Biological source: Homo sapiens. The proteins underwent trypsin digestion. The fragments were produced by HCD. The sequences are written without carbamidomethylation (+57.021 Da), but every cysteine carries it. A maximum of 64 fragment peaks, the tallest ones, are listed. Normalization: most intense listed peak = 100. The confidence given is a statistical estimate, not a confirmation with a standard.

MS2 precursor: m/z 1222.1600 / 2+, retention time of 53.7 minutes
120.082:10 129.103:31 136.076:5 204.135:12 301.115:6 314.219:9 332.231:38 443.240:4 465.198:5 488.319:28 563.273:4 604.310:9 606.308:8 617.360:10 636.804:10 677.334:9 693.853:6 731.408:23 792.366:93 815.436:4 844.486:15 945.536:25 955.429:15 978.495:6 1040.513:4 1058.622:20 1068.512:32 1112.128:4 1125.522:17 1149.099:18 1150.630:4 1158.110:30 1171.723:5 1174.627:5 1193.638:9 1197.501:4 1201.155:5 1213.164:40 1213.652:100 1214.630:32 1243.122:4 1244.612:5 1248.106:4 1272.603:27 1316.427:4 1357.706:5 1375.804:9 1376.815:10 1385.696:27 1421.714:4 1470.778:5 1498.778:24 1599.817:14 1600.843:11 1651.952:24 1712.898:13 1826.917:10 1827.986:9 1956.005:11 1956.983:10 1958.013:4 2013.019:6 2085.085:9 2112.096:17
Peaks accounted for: 204.135: y2 +GK, 332.231: y3 +K, 488.319: y5 +GV, 617.360: y6 +E, 731.408: y7 +N, 844.486: y8 +L, 945.536: y9 +T, 1058.622: y10 +L, 1171.723: y11 +I, 1375.804: y13 +GF, 1651.952: y15 +YI, 443.240: b4, 606.308: b5 +Y, 677.334: b6 +A, 792.366: b7 +D, 955.429: b8 +Y, 1068.512: b9 +I, 1125.522: b10 +G, 1272.603: b11 +F, 636.804: b11++, 1385.696: b12 +I, 1498.778: b13 +L, 1599.817: b14 +T, 1712.898: b15 +L, 1826.917: b16 +N, 1956.005: b17 +E, 978.495: b17++, 2013.019: b18 +G, 2112.096: b19 +V, 1149.099: b21++ +KG, 129.103: y1-H2O, 314.219: y3-H2O, 1040.513: a9, 1244.612: a11, 1470.778: a13, 1213.164: precursor-H2O++, 1213.652: precursor-NH3++, 301.115: NEG internal, 120.082: F immonium, 136.076: Y immonium, 1376.815: y13 iso1
Candidate: RSQAYADYIGFILTLNEGVKGK [99%]
Modifications: none
Precursor error: +6.0 ppm
Bond coverage: 18 of 21
Protein: Serine/threonine-protein phosphatase 2A activator (PTPA, Q15257)
Location: 41-62
Measured neutral mass: 2442.305 Da